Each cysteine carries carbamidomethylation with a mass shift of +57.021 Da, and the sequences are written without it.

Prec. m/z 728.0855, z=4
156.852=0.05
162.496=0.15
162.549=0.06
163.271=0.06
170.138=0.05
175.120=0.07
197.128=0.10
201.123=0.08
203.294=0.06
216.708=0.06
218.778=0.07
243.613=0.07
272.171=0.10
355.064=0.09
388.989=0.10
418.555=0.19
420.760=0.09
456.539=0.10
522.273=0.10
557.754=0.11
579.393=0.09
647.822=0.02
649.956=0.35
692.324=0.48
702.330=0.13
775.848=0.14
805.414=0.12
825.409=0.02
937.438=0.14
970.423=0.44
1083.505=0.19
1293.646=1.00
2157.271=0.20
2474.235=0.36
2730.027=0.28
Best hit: DGKDYIIEVM[Oxidation]DSSM[Oxidation]PLIGEHVEEDR
Assignment confidence: probable, 90%
Modifications: oxidation on M10 and oxidation on M14; Chemical formula: C122H193N31O47S2; Monoisotopic mass: 2908.3107 Da; Explained intensity: 40%; Cleavages seen: 6 of 24; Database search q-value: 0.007; Order not shown by the fragments: D1-I6, E8-M14, P15-L16, G18-D24
Peaks accounted for:
| m/z | ion |
|---|---|
| 175.12 | y1 |
| 970.42 | y8 |
| 1083.51 | y9 |
| 1293.65 | y11 |
| 692.32 | b6 |
| 805.41 | b7 |

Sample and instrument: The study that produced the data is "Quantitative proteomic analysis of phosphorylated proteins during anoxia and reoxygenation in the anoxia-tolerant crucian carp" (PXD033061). The sample was sourced from Carassius carassius. Recorded for this sample: material: brain; extract: phosphopeptides (TiO2 enrichment). Digestion of the proteins employed trypsin. For these measurements the instrument was Q Exactive.